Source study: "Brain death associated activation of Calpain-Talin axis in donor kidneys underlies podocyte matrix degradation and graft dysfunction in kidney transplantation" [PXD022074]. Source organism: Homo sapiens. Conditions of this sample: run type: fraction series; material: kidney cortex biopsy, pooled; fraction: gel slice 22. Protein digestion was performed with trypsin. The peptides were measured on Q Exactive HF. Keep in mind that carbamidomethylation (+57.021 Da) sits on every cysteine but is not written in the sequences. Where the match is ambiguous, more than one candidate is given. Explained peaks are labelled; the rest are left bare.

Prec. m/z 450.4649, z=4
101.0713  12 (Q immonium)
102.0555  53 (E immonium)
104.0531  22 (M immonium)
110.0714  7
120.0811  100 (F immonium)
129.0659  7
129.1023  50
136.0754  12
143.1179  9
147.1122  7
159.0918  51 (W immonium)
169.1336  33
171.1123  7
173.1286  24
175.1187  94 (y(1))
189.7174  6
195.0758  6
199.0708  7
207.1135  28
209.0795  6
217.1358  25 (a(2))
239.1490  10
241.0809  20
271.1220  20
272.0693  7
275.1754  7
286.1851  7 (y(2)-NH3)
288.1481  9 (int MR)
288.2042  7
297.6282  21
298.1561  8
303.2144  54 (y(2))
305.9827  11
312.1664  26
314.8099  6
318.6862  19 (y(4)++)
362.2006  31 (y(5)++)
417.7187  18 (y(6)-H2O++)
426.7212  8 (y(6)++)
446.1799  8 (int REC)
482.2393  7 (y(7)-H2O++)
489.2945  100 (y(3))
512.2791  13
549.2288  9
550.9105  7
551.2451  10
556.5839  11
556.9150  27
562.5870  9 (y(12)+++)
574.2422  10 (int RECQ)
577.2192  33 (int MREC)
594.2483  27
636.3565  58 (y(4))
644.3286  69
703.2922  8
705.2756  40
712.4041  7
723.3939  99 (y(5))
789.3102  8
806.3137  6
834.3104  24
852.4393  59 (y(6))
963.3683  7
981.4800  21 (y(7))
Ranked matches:
- IMRECQEESFWKR (99%)
Formula: C77H119N23O23S2; Calculated mass: 1797.8291 Da; Precursor error: +0.8 ppm; Bond coverage: 8 of 12; Protein match: OCIA domain-containing protein 2 (OCIAD2, Q56VL3); Species: Homo sapiens; Precursor neutral mass: 1797.830 Da; Order not fixed by the main ion series: M2-Q6